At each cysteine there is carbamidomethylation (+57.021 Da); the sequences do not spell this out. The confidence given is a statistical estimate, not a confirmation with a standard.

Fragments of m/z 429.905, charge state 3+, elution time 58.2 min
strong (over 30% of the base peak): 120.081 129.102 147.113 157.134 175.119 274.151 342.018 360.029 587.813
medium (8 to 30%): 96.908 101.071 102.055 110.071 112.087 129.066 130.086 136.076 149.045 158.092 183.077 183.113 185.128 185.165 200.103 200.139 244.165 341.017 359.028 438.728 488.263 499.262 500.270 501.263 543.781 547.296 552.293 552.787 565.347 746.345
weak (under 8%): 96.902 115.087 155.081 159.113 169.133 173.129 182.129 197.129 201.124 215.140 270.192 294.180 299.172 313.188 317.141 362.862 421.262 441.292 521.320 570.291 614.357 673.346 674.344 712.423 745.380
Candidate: IAQVLTDSRER
Certainty: 99%
Modified residues: none
Calculated monoisotopic mass: 1286.6943 Da
Share of listed intensity explained: 32%
Marked peaks: 175.119 is y1, 157.134 is a2, 587.813 is y10^2+, 274.151 is y4^2+, 488.263 is y8^2+, 552.293 is y9^2+, 101.071 is immonium Q, 438.728 is y7^2+, 185.128 is b2, 102.055 is immonium E, 547.296 is y4, 543.781 is y9-NH3^2+, 112.087 is immonium R-NH3, 746.345 is y6-NH3, 158.092 is y1-NH3, 299.172 is internal AQV, 313.188 is b3

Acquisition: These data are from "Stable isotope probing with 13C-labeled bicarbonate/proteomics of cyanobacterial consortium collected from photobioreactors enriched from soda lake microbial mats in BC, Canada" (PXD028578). The sample: organism: cyanobacterial consortium (Candidatus Phormidium alkaliphilum with heterotrophic bacteria); material: cell pellet; treatment: 13C-bicarbonate (2% 13C); setting: stirred photobioreactor, 16:8 h light:dark. enzyme=trypsin. Recorded with HCD fragmentation (instrument: Q Exactive).